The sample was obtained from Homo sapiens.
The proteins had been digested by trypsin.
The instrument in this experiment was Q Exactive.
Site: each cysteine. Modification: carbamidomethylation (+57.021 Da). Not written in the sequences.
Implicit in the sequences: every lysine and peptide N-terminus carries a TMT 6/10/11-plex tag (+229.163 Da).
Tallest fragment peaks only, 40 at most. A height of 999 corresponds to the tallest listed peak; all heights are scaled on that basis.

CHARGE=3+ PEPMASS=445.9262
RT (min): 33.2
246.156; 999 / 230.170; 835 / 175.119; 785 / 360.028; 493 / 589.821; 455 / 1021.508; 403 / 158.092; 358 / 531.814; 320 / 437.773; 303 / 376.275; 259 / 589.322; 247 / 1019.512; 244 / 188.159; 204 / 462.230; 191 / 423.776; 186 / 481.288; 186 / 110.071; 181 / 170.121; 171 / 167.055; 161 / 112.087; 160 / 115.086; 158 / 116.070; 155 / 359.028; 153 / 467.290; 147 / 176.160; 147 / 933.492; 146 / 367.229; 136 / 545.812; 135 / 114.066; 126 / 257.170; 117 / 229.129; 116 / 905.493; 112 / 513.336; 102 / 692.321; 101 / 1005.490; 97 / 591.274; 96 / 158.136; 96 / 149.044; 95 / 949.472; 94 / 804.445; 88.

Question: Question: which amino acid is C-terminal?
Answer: Arginine, i.e. R.

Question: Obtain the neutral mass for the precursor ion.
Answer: 1334.757 Da, found by subtracting 1.00728 from the m/z and multiplying the difference by 3.

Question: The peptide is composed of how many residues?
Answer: 8 amino acid residues.

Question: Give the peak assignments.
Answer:
175.119: y1+ +R
246.156: y2+ +A
462.230: y4+ +SE
591.274: y5+ +E
692.321: y6+ +T
437.773: b4++
481.288: b5++ +S
545.812: b6++ +E
158.092: y1-NH3+
229.129: y2-NH3+
112.087: Imm-R-NH3
230.170: cleaved tag

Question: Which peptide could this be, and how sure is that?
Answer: GKTESEAR (99%)

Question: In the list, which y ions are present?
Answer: y1, y2, y4, y5 and y6.

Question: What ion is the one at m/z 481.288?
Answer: The signal at m/z 481.288 is annotated b5++: the first 5 residues (GKTES), charge 2+.

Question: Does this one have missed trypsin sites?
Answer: 1 in total, after K2.